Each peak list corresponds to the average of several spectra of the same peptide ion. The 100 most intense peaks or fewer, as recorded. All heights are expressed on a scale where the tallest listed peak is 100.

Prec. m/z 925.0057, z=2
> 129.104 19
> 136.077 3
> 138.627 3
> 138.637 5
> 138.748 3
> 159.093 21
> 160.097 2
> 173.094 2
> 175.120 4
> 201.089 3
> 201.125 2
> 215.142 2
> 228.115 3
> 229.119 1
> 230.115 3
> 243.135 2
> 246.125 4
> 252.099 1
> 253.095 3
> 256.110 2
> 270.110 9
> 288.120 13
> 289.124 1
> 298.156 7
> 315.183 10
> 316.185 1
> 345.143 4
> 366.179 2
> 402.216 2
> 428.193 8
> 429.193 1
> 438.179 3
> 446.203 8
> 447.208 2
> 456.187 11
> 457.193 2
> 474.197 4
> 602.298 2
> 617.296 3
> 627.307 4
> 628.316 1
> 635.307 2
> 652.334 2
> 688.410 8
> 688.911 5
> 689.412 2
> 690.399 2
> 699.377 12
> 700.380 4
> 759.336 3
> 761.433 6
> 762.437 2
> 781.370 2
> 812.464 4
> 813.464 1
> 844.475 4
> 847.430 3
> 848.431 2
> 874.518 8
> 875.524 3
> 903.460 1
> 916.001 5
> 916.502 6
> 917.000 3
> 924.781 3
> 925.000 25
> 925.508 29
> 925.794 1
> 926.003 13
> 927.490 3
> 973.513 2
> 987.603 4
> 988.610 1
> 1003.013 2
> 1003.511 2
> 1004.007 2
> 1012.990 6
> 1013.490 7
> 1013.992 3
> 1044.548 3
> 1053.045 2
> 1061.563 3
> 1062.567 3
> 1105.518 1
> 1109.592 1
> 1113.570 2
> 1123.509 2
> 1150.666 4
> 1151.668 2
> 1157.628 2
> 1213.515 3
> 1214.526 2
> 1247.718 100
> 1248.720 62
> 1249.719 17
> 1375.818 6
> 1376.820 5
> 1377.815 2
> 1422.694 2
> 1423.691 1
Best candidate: EASWKPYIIAAMILSR (prob. 0.99)
Mods: none
Formula: C86H137N21O22S
Calculated mass: 1847.9968 Da
Explained intensity: 70%
From protein: Putative carbamoyltransferase YgeW (ygeW, Q46803)
Organism: Escherichia coli
Residues whose order the peaks leave open: E1-A2, A11-S15
What each peak is: 1247.72 [y11], 1248.72 [y11 isotope], 925.51 [precursor 2+ isotope], 925.00 [precursor 2+], 159.09 [Imm-W], 1249.72 [y11 2nd isotope], 288.12 [b3], 926.00 [precursor 2+ 2nd isotope], 456.19 [b4-H2O], 315.18 [int(WK)], 270.11 [b3-H2O], 446.20 [a4], 874.52 [y8], 688.41 [y12 2+], 1375.82 [y12], 916.50 [precursor-H2O 2+ isotope], 761.43 [y7], 916.00 [precursor-H2O 2+], 688.91 [y12 2+ isotope], 1376.82 [y12 isotope], 175.12 [y1], 474.20 [b4], 1150.67 [y10], 987.60 [y9], 917.00 [precursor-H2O 2+ 2nd isotope], 875.52 [y8 isotope], 201.09 [b2], 136.08 [Imm-Y], 402.22 [int(SWK)], 690.40 [y6], 1151.67 [y10 isotope], 201.13 [int(LS)], 457.19 [b4-H2O isotope], 602.30 [b5], 762.44 [y7 isotope], 160.10 [Imm-W isotope], 689.41 [y12 2+ 2nd isotope], 447.21 [a4 isotope], 1377.82 [y12 2nd isotope], 173.09 [a2], 316.19 [int(WK) isotope], 289.12 [b3 isotope], 988.61 [y9 isotope]

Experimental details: Sample: Escherichia coli. Fragmentation: HCD.